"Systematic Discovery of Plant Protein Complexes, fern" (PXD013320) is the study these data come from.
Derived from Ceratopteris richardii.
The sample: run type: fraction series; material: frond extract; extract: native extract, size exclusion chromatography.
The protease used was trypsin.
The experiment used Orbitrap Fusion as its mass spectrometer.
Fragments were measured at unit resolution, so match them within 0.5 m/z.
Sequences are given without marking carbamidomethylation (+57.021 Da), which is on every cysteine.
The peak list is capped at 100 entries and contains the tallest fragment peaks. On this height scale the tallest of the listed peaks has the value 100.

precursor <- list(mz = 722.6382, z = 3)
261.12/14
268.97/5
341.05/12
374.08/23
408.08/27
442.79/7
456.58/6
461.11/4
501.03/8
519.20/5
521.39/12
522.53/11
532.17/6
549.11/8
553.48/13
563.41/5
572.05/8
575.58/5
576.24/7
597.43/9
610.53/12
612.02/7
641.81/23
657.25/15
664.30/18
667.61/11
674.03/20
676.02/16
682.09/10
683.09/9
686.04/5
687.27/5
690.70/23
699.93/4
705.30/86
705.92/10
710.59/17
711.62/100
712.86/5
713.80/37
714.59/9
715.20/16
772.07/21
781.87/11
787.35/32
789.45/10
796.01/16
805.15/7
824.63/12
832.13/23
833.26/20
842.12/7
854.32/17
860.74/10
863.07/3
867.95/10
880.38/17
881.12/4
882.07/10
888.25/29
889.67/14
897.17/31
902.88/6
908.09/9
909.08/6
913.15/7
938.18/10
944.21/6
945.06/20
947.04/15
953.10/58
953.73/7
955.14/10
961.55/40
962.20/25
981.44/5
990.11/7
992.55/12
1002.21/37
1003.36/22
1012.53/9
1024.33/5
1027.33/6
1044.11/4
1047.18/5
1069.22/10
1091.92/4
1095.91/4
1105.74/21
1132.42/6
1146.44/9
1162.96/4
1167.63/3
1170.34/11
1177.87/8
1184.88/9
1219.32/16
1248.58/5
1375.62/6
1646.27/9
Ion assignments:
261.12,y2 +NK
461.11,y4 +SL
576.24,y5 +D
705.30,y6 +E
961.55,y16(2+)
553.48,b9(2+)
1219.32,b10 +N
610.53,b10(2+)
667.61,b11(2+) +N
796.01,b13(2+) +QE
374.08,b3 or y3
897.17,y15(2+) or b15(2+)
953.10,b16(2+) or y16-NH3(2+)
Candidates:
- DEEESKEEENNQEDSLNK (confident, 99%)
Elemental formula: C84H132N24O43; Mass error: +2.2 ppm; Bond coverage: 8 of 17; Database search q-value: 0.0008; Species: Ceratopteris richardii; Order not shown by the fragments: D1-E2, E3-E9, S15-L16, N17-K18